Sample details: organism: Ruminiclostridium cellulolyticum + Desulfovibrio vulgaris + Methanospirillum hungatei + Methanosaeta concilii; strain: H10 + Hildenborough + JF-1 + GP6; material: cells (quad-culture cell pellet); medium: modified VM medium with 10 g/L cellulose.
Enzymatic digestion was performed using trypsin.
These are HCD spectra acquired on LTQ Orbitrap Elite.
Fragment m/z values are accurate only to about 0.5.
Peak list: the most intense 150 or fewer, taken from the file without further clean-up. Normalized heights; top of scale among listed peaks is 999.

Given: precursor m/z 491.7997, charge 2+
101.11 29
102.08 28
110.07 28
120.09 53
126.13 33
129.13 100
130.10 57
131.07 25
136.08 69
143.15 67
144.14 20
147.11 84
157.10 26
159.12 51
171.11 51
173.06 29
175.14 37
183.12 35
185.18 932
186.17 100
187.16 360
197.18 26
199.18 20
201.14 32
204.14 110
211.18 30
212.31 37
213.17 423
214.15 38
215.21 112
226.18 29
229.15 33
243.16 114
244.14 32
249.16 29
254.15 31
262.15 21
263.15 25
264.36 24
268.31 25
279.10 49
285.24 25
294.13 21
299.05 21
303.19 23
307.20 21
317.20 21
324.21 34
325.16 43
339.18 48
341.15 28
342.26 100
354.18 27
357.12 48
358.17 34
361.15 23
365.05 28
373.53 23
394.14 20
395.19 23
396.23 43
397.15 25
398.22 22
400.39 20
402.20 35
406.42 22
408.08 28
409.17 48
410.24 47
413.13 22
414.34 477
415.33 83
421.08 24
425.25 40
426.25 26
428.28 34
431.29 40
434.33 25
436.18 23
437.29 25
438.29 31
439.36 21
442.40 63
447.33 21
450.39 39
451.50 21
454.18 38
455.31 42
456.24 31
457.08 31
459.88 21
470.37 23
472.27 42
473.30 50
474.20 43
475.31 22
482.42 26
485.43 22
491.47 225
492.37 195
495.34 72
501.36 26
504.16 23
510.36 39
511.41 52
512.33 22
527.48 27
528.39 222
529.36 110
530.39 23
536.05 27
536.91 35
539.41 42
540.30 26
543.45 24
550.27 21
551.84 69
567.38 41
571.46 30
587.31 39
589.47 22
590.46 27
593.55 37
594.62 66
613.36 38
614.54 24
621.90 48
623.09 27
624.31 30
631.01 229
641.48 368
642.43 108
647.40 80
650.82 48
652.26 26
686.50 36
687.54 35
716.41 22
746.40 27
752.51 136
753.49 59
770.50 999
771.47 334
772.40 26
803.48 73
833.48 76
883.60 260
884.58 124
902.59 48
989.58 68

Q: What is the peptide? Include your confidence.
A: VLELNPLGK (almost certain, 99%)

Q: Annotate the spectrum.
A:
770.50,y7
185.18,a2
414.34,y4
213.17,b2
641.48,y6
187.16,y2-NH3
771.47,y7 isotope
883.60,y8
528.39,y5
752.51,y7-H2O
884.58,y8 isotope
204.14,y2
642.43,y6 isotope
129.13,y1-H2O
342.26,b3
147.11,y1
415.33,y4 isotope
455.31,b4
324.21,b3-H2O
437.29,b4-H2O
317.20,y3

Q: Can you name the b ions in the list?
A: b2, b3 and b4.

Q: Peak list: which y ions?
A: y1, y2, y3, y4, y5, y6, y7 and y8.

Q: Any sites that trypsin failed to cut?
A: There are none.